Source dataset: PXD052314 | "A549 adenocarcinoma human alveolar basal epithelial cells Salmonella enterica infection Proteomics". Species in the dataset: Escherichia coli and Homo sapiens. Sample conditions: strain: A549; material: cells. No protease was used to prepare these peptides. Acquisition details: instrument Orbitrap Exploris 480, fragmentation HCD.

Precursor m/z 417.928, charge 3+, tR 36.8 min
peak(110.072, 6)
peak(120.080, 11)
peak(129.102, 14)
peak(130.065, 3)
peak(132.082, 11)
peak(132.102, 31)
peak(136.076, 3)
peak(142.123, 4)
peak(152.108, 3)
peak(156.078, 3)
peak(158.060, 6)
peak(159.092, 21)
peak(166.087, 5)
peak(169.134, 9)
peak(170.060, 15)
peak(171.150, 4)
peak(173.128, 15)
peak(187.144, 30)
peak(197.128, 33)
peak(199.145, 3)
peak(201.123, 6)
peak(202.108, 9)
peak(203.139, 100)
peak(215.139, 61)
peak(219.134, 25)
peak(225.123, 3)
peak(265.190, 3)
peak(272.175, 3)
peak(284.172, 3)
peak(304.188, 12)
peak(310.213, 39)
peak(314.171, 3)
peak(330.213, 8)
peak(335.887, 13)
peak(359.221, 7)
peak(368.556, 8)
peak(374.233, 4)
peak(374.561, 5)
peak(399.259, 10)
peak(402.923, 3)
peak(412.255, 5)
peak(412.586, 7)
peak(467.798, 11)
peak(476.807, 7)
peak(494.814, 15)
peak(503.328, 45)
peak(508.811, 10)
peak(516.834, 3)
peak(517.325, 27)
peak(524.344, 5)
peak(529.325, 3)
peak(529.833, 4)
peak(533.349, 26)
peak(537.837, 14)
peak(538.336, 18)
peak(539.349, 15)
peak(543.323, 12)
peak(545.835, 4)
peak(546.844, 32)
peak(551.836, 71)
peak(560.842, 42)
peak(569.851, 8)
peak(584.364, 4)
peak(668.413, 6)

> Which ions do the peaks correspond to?
551.836 = b(9)-H2O^2 | 560.842 = b(9)^2 | 132.102 = y(1) | 517.325 = b(8)^2 | 533.349 = y(9)^2 | 219.134 = y(2) | 159.092 = imm(W) | 508.811 = b(8)-NH3^2 | 476.807 = y(8)^2 | 412.586 = precursor-NH3^3 iso1 | 201.123 = y(2)-H2O | 668.413 = y(6) | 412.255 = precursor-NH3^3 | 524.344 = y(9)-H2O^2 | 584.364 = b(4) | 272.175 = a(2) | 284.172 = b(4)-NH3^2

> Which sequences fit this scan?
WLRKPRPVSL
Assignment confidence: 0.99

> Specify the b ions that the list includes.
b4, b8 and b9.

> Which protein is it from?
General transcription factor 3C polypeptide 1 (GTF3C1, Q12789, Homo sapiens), residues 2051 to 2060.

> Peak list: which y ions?
y1, y2, y6, y8 and y9.

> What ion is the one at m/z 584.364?
The annotation at m/z 584.364 is b(4), which stands for the first 4 residues (WLRK), charge 1+.